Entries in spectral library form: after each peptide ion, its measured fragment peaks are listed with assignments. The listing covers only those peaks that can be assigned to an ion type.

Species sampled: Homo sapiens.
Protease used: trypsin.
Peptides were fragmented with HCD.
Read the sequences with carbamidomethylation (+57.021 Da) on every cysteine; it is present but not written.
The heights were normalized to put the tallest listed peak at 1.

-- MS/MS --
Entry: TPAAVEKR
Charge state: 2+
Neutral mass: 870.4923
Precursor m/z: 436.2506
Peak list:
141.102 0.062 = int(PA-28)
169.096 0.080 = int(PA)
171.111 0.355 = a2
175.118 0.355 = y1
181.097 0.028 = b2-18
199.106 0.215 = b2
240.132 0.165 = int(PAA)
252.133 0.137 = b3-18
270.142 0.143 = b3
301.684 0.052 = y5(2+)
303.211 0.522 = y2
337.201 0.147 = y6(2+)
341.180 0.083 = b4
385.726 0.812 = y7(2+)
414.238 0.073 = y3-18
427.246 0.062 = parent-18(2+)
432.254 0.199 = y3
440.247 0.041 = b5
468.243 0.053 = int(PAAVE)
531.323 0.391 = y4
602.357 0.552 = y5
673.393 1.000 = y6
770.443 0.064 = y7
Chance of being right: 0.99

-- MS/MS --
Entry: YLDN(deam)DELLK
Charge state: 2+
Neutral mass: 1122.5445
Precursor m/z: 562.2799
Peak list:
102.055 0.032 = imm E
129.102 0.078 = y1-18
130.086 0.053 = y1-17
136.076 1.000 = imm Y
147.112 0.082 = y1
217.082 0.016 = int(DE-28)
231.061 0.012 = int(DN(deam))
245.077 0.017 = int(DE)
249.160 0.610 = a2
260.196 0.056 = y2
277.155 0.064 = b2
346.085 0.017 = int(DN(deam)D)
360.103 0.012 = int(N(deam)DE)
373.280 0.018 = y3
473.189 0.015 = int(N(deam)DEL)
475.131 0.037 = int(DN(deam)DE)
502.323 0.052 = y4
617.348 0.061 = y5
732.378 0.129 = y6
847.404 0.493 = y7
960.489 0.128 = y8
Chance of being right: 0.99